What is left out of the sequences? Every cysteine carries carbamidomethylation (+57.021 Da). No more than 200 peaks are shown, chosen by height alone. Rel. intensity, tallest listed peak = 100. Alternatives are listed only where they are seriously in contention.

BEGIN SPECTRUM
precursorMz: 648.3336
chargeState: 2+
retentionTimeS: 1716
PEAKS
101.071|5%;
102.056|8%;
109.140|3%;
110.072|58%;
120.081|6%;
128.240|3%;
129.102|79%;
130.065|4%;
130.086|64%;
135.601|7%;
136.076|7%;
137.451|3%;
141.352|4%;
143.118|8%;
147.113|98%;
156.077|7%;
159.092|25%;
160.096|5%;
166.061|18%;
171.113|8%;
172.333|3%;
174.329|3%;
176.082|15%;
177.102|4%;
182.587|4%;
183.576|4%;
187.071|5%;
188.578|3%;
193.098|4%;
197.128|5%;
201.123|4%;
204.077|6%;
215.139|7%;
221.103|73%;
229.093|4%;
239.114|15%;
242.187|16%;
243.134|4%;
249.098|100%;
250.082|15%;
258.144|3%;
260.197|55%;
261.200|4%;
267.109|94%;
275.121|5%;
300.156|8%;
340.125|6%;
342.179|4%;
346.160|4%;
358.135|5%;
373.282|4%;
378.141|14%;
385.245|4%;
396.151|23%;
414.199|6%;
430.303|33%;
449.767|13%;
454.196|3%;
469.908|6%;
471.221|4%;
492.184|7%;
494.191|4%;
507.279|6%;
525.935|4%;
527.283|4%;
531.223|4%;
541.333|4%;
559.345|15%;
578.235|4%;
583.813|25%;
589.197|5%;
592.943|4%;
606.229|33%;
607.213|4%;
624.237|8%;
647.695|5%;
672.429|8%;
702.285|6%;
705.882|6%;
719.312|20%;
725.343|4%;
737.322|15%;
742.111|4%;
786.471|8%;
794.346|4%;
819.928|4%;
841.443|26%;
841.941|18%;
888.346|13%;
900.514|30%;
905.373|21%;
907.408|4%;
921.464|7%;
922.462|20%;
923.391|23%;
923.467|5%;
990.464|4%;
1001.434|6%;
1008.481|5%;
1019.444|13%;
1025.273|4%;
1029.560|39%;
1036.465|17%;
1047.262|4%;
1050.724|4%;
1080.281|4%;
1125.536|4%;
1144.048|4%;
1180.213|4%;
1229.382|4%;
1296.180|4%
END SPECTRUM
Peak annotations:
102.056	a1
110.072	imm(H)
129.102	y1-H2O
130.086	y1-NH3
143.118	internal GI-CO
147.113	y1
171.113	internal GI
187.071	internal EG
215.139	internal LE-CO
229.093	internal NN
239.114	a2
242.187	y2-H2O
243.134	internal LE
249.098	b2-H2O
260.197	y2
261.200	y2 iso1
267.109	b2
300.156	internal LEG
340.125	internal ENN-H2O
342.179	internal NNL
358.135	internal ENN
373.282	y3
378.141	b3-H2O
396.151	b3
414.199	internal NLEG
430.303	y4
471.221	internal ENNL
492.184	b4-H2O
541.333	y5-H2O
559.345	y5
583.813	y10++
606.229	b5-H2O
607.213	b5-NH3
624.237	b5
672.429	y6
719.312	b6-H2O
737.322	b6
786.471	y7
900.514	y8
905.373	b8-H2O
923.391	b8
1008.481	a9
1019.444	b9-NH3
1029.560	y9
1036.465	b9
Putative IDs:
1. EHENNLEGIIK (99%)
PTMs: none
Formula: C55H90N16O20
Calculated mass: 1294.6517 Da
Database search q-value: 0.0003
Source protein: Golgb1 protein (Golgb1, B2RWW2)
Position in protein: 2321-2331
Species: Mus musculus
Observed mass: 1294.653 Da

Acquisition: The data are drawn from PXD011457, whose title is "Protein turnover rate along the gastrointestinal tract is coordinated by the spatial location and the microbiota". Taxon: Mus musculus. Experimental condition: fraction: SAX fraction pH 3. Peptides were generated by digestion with trypsin. Precursor fragmentation: HCD.